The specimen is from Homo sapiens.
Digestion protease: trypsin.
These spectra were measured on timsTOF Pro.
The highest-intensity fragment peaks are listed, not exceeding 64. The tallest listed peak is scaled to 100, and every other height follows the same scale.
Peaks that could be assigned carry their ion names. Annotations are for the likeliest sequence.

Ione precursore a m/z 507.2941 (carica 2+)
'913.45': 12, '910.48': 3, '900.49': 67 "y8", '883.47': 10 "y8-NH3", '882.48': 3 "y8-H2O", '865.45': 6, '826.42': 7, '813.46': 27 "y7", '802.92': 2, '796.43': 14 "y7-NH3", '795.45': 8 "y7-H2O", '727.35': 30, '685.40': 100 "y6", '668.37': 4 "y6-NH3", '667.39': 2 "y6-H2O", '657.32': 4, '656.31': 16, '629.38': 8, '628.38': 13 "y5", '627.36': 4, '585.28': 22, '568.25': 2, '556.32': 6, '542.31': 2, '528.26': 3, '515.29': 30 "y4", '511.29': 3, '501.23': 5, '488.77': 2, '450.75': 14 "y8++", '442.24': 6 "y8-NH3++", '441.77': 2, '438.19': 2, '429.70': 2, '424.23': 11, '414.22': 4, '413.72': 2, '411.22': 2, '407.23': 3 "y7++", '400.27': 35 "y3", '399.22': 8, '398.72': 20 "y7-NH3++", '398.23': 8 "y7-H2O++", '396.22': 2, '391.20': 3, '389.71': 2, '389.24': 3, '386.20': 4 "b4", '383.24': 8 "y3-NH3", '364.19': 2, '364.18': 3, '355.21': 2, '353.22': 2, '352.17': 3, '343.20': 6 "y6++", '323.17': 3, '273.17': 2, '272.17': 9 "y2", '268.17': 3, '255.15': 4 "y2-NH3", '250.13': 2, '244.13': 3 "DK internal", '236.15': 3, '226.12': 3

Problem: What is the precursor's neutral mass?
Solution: That works out to 1012.574 Da: (m/z − 1.00728) × 2.

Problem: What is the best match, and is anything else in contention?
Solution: ISQGLDKPR
Conf.: firm, 99%

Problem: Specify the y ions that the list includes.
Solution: y2, y3, y4, y5, y6, y7 and y8.